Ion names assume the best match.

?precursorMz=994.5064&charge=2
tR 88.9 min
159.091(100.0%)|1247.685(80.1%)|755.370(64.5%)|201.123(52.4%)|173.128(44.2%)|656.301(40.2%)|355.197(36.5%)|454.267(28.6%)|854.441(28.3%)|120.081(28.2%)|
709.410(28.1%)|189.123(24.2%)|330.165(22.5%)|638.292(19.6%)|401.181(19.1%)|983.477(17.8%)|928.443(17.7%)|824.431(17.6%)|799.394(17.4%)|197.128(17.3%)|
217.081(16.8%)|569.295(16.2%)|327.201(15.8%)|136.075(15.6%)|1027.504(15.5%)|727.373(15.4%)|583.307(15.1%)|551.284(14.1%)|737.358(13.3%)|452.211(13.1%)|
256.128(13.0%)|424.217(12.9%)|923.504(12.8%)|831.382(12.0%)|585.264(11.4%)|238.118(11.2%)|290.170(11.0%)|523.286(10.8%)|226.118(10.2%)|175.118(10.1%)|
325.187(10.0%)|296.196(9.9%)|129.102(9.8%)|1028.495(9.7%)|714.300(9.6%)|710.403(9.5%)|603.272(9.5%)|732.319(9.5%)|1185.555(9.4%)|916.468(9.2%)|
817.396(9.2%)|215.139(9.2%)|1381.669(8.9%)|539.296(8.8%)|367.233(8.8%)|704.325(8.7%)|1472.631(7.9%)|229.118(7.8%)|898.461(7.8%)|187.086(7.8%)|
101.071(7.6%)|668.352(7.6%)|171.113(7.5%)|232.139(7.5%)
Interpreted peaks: 189.123 -> y_2 +VA; 290.170 -> y_3 +T; 401.181 -> b_3 +VDW; 585.264 -> b_5 +PS; 656.301 -> b_6 +A; 755.370 -> b_7 +V; 854.441 -> b_8 +V; 983.477 -> b_9 +E; 171.113 -> y_2-18; 638.292 -> b_6-18; 737.358 -> b_7-18; 727.373 -> a_7; 238.118 -> internal PSA-18; 256.128 -> internal PSA; 355.197 -> internal PSAV; 454.267 -> internal PSAVV; 583.307 -> internal PSAVVE; 159.091 -> imm(W)
Shortlist: {"VDWPSAVVEGGSSGSGLLTVA": 0.90}
Chemical formula: C87H138N22O31; Cleavages seen: 8 of 20; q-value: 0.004; Precursor neutral mass: 1986.998 Da

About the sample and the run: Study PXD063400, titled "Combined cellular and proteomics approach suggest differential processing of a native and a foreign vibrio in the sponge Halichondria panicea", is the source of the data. Experimental condition: organism: Halichondria panicea; material: dissociated sponge cells. enzyme=trypsin. Recorded with HCD fragmentation (instrument: Q Exactive Plus).